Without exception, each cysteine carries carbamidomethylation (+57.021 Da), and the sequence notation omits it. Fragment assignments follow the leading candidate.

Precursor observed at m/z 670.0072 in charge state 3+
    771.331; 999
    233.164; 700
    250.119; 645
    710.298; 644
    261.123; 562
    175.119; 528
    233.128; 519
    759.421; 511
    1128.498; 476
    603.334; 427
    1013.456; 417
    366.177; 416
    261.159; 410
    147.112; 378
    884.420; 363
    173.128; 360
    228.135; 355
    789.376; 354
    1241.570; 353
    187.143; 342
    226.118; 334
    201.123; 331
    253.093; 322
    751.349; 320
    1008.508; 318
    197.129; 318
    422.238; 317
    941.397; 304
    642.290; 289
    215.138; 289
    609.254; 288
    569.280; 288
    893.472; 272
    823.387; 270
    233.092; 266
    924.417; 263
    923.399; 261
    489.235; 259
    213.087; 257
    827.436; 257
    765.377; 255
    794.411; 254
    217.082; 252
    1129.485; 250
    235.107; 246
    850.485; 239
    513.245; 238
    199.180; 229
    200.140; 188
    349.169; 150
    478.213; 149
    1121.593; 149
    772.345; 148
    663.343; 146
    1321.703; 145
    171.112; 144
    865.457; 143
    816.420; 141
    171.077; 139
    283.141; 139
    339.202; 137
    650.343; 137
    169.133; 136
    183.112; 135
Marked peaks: 147.112 (y1), 349.169 (y3), 478.213 (y4), 609.254 (y5), 710.298 (y6), 823.387 (y7), 924.417 (y8), 171.112 (b2), 850.485 (b9), 663.343 (b7-NH3)
Sequence: LGINPANIGFSTLTMESDK (90%)
PTMs: none
Calculated monoisotopic mass: 2006.9983 Da
Backbone bonds with an ion: 9 of 18
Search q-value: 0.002

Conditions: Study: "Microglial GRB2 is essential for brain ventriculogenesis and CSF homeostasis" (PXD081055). The sample originates from Mus musculus. Sample conditions: material: whole brain; genotype: wild type (Grb2 fl/fl control). Enzyme: trypsin. Setup: Q Exactive Plus, HCD.